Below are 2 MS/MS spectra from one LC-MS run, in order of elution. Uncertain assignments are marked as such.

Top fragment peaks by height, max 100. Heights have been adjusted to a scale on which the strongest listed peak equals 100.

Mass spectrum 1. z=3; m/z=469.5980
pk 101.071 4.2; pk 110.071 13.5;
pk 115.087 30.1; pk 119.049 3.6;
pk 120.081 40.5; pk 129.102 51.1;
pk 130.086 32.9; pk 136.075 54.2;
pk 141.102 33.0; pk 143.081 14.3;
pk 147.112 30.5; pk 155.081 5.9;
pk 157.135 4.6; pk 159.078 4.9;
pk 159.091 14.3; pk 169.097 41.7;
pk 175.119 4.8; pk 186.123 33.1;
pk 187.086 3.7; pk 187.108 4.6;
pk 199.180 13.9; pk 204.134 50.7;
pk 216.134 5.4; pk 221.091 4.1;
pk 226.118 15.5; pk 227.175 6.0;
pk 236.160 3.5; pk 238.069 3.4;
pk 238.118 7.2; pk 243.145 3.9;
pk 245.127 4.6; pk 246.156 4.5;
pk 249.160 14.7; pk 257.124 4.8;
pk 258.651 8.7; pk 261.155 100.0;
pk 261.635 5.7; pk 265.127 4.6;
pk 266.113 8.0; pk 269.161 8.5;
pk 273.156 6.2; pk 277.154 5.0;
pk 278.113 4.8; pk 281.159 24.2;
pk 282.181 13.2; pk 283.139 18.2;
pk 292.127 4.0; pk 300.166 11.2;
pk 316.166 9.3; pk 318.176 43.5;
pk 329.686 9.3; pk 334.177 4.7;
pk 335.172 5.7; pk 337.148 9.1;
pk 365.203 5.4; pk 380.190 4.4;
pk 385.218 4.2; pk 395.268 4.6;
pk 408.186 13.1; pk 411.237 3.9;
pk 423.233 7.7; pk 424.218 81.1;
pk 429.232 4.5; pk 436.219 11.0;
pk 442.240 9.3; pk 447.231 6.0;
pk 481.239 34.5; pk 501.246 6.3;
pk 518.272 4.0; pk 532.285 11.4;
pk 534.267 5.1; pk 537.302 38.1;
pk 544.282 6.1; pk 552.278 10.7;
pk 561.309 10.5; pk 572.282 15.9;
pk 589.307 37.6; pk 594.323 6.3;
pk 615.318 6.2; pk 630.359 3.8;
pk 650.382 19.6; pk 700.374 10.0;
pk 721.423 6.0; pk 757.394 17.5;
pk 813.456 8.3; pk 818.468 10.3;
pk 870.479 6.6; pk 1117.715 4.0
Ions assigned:
- 147.11: y1 +K
- 204.13: y2 +G
- 261.16: y3 +G
- 424.22: y4 +Y
- 537.30: y5 +I
- 650.38: y6 +I
- 721.42: y7 +A
- 818.47: y8 +P
- 143.08: b2 +AA
- 257.12: b3 +N
- 442.24: b4 +K(cam)
- 589.31: b5 +F
- 757.39: b7 +PA
- 870.48: b8 +I
- 129.10: y1-H2O
- 130.09: y1-NH3
- 186.12: y2-H2O
- 187.11: y2-NH3
- 243.15: y3-H2O
- 572.28: b5-NH3
- 335.17: b6-NH3++
- 115.09: a2
- 561.31: a5
- 141.10: internal PA-CO
- 169.10: internal PA
- 199.18: internal II-CO
- 221.09: internal YG
- 227.18: internal II
- 245.13: internal FP
- 249.16: internal IY-CO
- 277.15: internal IY
- 278.11: internal YGG
- 282.18: internal PAI
- 300.17: internal NK(cam)
- 316.17: internal FPA
- 334.18: internal IYG
- 395.27: internal PAII
- 447.23: internal NK(cam)F
- 518.27: internal ANK(cam)F
- 544.28: internal NK(cam)FP
- 120.08: imm F
- 136.08: imm Y
Leading candidate: AANK(cam)FPAIIYGGK
P(correct): 65%
Lower-ranked matches: (cam)-AANKFPAIIYGGK [10%]
Too few site-determining ions to place the modification firmly.

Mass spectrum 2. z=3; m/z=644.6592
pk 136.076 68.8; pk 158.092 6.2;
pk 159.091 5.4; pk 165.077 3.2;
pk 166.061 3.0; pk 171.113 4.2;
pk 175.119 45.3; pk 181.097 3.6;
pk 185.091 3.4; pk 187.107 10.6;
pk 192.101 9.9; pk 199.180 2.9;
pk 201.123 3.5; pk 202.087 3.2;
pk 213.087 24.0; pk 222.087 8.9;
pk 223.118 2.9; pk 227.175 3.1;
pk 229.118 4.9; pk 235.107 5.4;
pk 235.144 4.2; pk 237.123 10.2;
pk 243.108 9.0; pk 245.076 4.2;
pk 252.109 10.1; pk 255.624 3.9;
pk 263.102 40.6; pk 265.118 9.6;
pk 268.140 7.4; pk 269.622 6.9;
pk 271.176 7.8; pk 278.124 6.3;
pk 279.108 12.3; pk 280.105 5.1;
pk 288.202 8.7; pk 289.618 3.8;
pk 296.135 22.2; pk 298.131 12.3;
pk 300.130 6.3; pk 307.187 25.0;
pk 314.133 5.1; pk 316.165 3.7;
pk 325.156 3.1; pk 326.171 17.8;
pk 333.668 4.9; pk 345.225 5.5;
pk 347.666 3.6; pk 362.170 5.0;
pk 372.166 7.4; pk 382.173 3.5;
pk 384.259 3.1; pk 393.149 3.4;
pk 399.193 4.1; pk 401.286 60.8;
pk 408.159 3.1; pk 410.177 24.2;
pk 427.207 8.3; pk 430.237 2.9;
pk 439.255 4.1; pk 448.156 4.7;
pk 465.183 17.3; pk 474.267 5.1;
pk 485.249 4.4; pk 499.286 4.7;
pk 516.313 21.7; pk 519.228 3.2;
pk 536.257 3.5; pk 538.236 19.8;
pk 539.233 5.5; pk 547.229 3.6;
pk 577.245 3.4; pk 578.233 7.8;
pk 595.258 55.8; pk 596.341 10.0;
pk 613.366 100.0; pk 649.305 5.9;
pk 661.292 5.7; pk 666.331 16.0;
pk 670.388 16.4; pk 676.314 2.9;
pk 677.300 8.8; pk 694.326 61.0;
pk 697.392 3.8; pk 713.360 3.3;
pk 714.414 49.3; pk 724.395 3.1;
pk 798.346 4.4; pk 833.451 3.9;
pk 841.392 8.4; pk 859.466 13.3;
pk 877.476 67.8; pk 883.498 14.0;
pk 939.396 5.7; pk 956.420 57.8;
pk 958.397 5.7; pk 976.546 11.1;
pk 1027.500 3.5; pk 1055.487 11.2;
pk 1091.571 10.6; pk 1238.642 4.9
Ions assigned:
- 175.12: y1 +R
- 288.20: y2 +L
- 401.29: y3 +I
- 516.31: y4 +D
- 613.37: y5 +P
- 307.19: y5++
- 714.41: y6 +T
- 877.48: y7 +Y
- 976.55: y8 +V
- 1091.57: y9 +D
- 1238.64: y10 +F
- 296.14: b2 +(cam)-TH
- 410.18: b3 +N
- 538.24: b4 +Q
- 269.62: b4++
- 595.26: b5 +G
- 298.13: b5++
- 694.33: b6 +V
- 347.67: b6++
- 841.39: b7 +F
- 956.42: b8 +D
- 1055.49: b9 +V
- 158.09: y1-NH3
- 271.18: y2-NH3
- 384.26: y3-NH3
- 499.29: y4-NH3
- 596.34: y5-NH3
- 697.39: y6-NH3
- 859.47: y7-H2O
- 430.24: y7-H2O++
- 278.12: b2-H2O
- 393.15: b3-NH3
- 577.25: b5-H2O
- 578.23: b5-NH3
- 289.62: b5-NH3++
- 676.31: b6-H2O
- 677.30: b6-NH3
- 939.40: b8-NH3
- 268.14: a2
- 666.33: a6
- 1027.50: a9
- 185.09: internal PD-CO
- 199.18: internal IL-CO
- 201.12: internal DI-CO
- 213.09: internal PD
- 227.18: internal IL
- 229.12: internal DI
- 235.11: internal FD-CO
- 237.12: internal YT-CO
- 243.11: internal NQ
- 252.11: internal HN
- 263.10: internal FD
- 265.12: internal YT
- 300.13: internal NQG
- 314.13: internal TPD
- 326.17: internal PDI
- 362.17: internal VFD
- 439.26: internal PDIL
- 136.08: imm Y
Leading candidate: (cam)-THNQGVFDVYTPDILR
P(correct): 70%
Lower-ranked matches: TH(cam)NQGVFDVYTPDILR [5%]
Too few site-determining ions to place the modification firmly.

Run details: The sample analysed here came from Escherichia coli. Digestion of the proteins employed trypsin. The instrument in this experiment was Q Exactive; ions were fragmented by HCD.